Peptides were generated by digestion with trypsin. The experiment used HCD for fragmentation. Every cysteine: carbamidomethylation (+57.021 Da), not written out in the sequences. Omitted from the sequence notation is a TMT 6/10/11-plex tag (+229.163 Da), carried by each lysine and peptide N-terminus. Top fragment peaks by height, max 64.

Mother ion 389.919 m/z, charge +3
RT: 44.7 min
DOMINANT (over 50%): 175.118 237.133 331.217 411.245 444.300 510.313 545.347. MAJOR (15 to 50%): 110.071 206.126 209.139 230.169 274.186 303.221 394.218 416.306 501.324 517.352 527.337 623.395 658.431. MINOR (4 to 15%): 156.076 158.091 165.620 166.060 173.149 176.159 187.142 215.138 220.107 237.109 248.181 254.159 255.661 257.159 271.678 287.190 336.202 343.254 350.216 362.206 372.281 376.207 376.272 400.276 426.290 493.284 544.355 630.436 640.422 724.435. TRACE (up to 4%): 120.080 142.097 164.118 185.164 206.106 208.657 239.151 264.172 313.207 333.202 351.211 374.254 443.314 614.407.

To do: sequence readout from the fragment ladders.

The precursor appears at m/z 389.919 with charge 3+; its neutral mass is 1166.735 Da.

y ladder, read from the C-terminal end, beginning with water plus a proton (19.018):
y1 175.118: +156.100 = R
y2 274.186: +99.068 = V
y3 411.245: +137.059 = H
y4 510.313: +99.068 = V
y5 623.395: +113.082 = L/I
Intact peptide (MH+) less the final y ion: 544.35 = unidentified residues

b ladder (N-terminus first), start = proton (1.007):
b1 331.217: +330.210 = T with the terminal +229.16
b2 444.300: +113.083 = L/I
b3 545.347: +101.047 = T
b4 658.431: +113.084 = L/I

The peptide comes out as TLTLVHVR, calculated mass 1166.734 Da. The mass differences alone cannot distinguish L from I.

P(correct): 0.99
Peaks accounted for: 175.118 y1, 274.186 y2, 411.245 y3, 206.126 y3^2, 510.313 y4, 255.661 y4^2, 623.395 y5, 331.217 b1, 444.300 b2, 545.347 b3, 658.431 b4, 158.091 y1-17, 257.159 y2-17, 394.218 y3-17, 493.284 y4-17, 426.290 b2-18, 527.337 b3-18, 640.422 b4-18, 303.221 a1, 416.306 a2, 517.352 a3, 630.436 a4, 187.142 LT-28 internal, 209.139 VH-28 internal, 215.138 LT internal, 237.133 VH internal, 336.202 VHV internal, 350.216 LVH internal, 110.071 immonium H, 230.169 intact tag